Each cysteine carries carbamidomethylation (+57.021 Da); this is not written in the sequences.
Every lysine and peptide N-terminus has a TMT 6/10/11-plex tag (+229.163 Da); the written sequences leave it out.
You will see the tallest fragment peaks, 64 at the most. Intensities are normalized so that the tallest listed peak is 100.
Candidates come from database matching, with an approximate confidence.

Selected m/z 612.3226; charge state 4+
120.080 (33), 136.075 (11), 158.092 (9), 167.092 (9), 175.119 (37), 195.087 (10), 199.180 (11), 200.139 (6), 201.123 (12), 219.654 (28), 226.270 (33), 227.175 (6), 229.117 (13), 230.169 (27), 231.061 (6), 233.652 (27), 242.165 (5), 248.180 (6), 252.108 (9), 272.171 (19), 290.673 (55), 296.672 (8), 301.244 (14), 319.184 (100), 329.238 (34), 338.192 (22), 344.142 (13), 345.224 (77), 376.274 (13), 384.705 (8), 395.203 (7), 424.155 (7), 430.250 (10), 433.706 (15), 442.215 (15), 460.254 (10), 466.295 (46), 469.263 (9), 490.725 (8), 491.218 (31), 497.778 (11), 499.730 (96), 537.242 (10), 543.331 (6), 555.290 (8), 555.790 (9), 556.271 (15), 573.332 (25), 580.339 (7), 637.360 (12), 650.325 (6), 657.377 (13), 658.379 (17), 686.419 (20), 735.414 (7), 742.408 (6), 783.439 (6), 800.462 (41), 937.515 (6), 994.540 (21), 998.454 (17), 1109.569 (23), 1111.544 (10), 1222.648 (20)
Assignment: VHNGMDDLILDGHNILDGLR
Match probability: 99%
Modified residues: only the fixed ones | Precursor error: -1.0 ppm | Matched intensity: 78% | Backbone bonds with an ion: 18 of 19 | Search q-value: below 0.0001 | From protein: Golgi SNAP receptor complex member 2 (GOSR2, O14653) | Position in protein: 133-152 | Order not shown by the fragments: G18-L19
Fragment annotation:
mz,ion
175.119,y1 +R
345.224,y3 +GL
460.254,y4 +D
573.332,y5 +L
686.419,y6 +I
800.462,y7 +N
937.515,y8 +H
469.263,y8^2+
994.540,y9 +G
497.778,y9^2+
1109.569,y10 +D
555.290,y10^2+
1222.648,y11 +L
329.238,b1 +V
466.295,b2 +H
233.652,b2^2+
580.339,b3 +N
290.673,b3^2+
637.360,b4 +G
319.184,b4^2+
384.705,b5^2+ +M
442.215,b6^2+ +D
998.454,b7 +D
499.730,b7^2+
1111.544,b8 +L
556.271,b8^2+
158.092,y1-NH3
783.439,y7-NH3
433.706,b6-NH3^2+
490.725,b7-H2O^2+
491.218,b7-NH3^2+
301.244,a1
167.092,internal-GH-CO
195.087,internal-GH
199.180,internal-LI-CO
201.123,internal-DL-CO
227.175,internal-LI
229.117,internal-DL
231.061,internal-DD
252.108,internal-HN
344.142,internal-DDL
424.155,internal-DGHN
230.169,cleaved tag
555.790,y10^2+ M+1

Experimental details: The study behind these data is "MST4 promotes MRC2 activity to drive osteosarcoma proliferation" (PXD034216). The sample was prepared from Homo sapiens. Conditions of this sample: strain: SaOS-2; material: osteosarcoma cells; tmt mix: MST4 overexpression and empty vector control, three replicates each. Cleaved with trypsin. Which instrument and fragmentation? Orbitrap Fusion and HCD.